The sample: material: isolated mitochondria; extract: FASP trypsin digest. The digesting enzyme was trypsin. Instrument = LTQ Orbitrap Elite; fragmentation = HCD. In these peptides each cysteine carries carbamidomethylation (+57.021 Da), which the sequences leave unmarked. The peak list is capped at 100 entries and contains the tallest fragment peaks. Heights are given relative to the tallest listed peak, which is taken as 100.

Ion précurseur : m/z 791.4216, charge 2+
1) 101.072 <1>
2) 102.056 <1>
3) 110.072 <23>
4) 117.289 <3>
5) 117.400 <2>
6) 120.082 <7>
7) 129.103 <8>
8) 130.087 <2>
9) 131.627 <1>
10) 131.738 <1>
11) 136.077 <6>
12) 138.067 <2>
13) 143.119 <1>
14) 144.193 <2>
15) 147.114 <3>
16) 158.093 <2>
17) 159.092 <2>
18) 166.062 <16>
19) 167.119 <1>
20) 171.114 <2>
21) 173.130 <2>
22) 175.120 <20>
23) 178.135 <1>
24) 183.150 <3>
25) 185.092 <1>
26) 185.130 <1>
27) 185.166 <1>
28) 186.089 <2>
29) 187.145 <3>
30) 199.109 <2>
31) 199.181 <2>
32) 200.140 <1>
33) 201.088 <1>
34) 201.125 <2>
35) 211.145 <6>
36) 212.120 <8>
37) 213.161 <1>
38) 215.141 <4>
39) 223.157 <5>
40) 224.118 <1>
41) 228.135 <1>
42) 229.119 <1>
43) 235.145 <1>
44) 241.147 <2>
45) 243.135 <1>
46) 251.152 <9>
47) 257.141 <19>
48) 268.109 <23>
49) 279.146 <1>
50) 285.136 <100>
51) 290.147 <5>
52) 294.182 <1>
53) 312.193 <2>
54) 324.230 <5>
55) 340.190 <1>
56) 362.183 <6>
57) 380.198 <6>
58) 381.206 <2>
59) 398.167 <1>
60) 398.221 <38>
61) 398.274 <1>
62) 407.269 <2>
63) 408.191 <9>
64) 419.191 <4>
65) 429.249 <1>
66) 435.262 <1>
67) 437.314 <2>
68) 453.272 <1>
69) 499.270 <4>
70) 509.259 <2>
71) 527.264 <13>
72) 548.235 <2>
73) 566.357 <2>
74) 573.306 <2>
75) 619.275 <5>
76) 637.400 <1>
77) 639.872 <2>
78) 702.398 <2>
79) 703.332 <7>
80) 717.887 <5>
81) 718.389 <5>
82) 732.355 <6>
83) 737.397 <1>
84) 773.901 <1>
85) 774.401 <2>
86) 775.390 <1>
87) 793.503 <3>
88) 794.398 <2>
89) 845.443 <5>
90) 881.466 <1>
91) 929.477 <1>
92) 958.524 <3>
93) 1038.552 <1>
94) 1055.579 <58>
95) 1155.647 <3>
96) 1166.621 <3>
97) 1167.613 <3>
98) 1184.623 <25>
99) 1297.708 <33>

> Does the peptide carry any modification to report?
The answer is no.

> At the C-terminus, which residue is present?
Residue: arginine (R).

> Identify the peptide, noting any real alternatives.
1) FHLEPLLIAEEDR (99%)

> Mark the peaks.
imm(E) 102.056, imm(H) 110.072, imm(F) 120.082, y1-NH3 158.093, y1 175.120, int PL-CO 183.150, int IA 185.130, int AE 201.088, int PL 211.145, int LE-CO 215.141, int HL-CO 223.157, int LE 243.135, int HL 251.152, a2 257.141, b2 285.136, y2 290.147, int PLL 324.230, int LEP 340.190, int HLE-H2O 362.183, int HLE 380.198, b3 398.221, y3 419.191, int PLLI 437.314, int LEPL 453.272, a4 499.270, b4-H2O 509.259, b4 527.264, y4 548.235, y5 619.275, int PLLIAE 637.400, y12++ 717.887, y12++ isotope 718.389, y6 732.355, b6 737.397, y7 845.443, y8 958.524, y9-NH3 1038.552, y9 1055.579, y10-H2O 1166.621, y10 1184.623, y11 1297.708